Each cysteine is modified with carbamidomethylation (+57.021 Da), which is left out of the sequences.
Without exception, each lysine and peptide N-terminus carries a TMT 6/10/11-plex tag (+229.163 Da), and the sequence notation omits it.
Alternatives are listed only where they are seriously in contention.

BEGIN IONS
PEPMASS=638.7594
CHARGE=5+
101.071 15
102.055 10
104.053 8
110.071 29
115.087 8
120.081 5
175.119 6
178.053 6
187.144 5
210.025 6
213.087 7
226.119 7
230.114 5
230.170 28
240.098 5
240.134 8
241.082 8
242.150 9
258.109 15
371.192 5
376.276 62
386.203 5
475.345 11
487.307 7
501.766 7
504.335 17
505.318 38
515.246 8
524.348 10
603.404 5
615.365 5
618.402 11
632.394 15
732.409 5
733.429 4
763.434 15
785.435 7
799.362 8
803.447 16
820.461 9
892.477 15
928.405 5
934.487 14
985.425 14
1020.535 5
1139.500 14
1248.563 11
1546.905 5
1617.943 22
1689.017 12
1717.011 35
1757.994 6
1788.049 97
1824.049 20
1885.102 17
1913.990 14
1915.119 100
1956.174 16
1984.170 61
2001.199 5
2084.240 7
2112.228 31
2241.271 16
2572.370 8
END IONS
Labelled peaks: 376.276: y1 +K, 505.318: y2 +E, 618.402: y3 +L, 733.429: y4 +D, 820.461: y5 +S, 1546.905: b7, 1617.943: b8 +A, 1717.011: b9 +V, 1788.049: b10 +A, 1885.102: b11 +P, 1984.170: b12 +V, 2112.228: b13 +Q, 2241.271: b14 +E, 2572.370: b17 +ESD, 487.307: y2-H2O, 1689.017: a9, 1956.174: a12, 2084.240: a13, 230.114: internal-QE-CO, 240.098: internal-QE-H2O, 242.150: internal-AVA, 258.109: internal-QE, 371.192: internal-EAVA, 101.071: imm. Q, 102.055: imm. E, 230.170: cleaved tag
Call: ETDQKKEAVAPVQEESDLEK
Probability correct: 0.99
PTMs: only the fixed ones | Chemical formula: C127[13C]16H237N29[15N]4O47 | Calculated monoisotopic mass: 3188.7588 Da | Error: +0.6 ppm | Matched intensity: 54% | Precursor neutral mass: 3188.761 Da

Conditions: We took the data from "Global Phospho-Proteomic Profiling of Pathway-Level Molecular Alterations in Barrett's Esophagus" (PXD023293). The sample comes from Homo sapiens. Conditions of this sample: material: esophageal biopsy; multiplexed: Barrett's esophagus, paired adjacent normal and non-Barrett's control biopsies. The proteins had been digested by trypsin. Measurements were performed with Q Exactive HF-X as the instrument. Peaks come from MaxQuant's processed lists, in which most multiply charged fragments are given as 1+.